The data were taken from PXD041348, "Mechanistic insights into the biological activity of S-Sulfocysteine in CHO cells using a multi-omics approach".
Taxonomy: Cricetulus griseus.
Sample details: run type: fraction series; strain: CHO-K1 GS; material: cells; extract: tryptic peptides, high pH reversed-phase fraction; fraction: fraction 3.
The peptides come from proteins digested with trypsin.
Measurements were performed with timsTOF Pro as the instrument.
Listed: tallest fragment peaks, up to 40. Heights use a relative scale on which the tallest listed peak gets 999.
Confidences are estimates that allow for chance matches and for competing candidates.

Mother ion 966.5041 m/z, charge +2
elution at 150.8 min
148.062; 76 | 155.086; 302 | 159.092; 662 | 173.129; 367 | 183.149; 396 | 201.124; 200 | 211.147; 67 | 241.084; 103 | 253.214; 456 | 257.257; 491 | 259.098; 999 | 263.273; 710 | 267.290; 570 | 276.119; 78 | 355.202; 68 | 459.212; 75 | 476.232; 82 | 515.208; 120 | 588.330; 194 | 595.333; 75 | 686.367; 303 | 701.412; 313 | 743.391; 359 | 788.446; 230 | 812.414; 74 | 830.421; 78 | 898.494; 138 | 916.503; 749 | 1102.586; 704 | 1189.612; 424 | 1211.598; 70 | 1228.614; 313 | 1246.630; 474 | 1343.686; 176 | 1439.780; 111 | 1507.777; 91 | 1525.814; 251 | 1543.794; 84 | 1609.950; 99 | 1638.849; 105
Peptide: (+304.21)-PADISQWSGPLSLQE
ID confidence: 99%
Next best: nothing close
Elemental formula: C80[13C]7H135N19[15N]2O28
Monoisotopic mass: 1930.9961 Da
Share of listed intensity explained: 55%
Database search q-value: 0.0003
Protein match: Phosphatidylethanolamine-binding protein 1 (Pebp1, A0A8C2MPJ6)
Specificity: one end was not made by the enzyme
Annotation: 148.062 is y1, 159.092 is imm(W), 173.129 is IS-CO internal, 201.124 is IS internal, 276.119 is y2, 459.212 is y4-NH3, 476.232 is y4, 588.330 is b3, 686.367 is y6, 701.412 is b4, 743.391 is y7, 788.446 is b5, 812.414 is y8-H2O, 830.421 is y8, 898.494 is b6-H2O, 916.503 is b6, 1102.586 is b7, 1189.612 is b8, 1228.614 is b9-H2O, 1246.630 is b9, 1343.686 is b10, 1543.794 is b12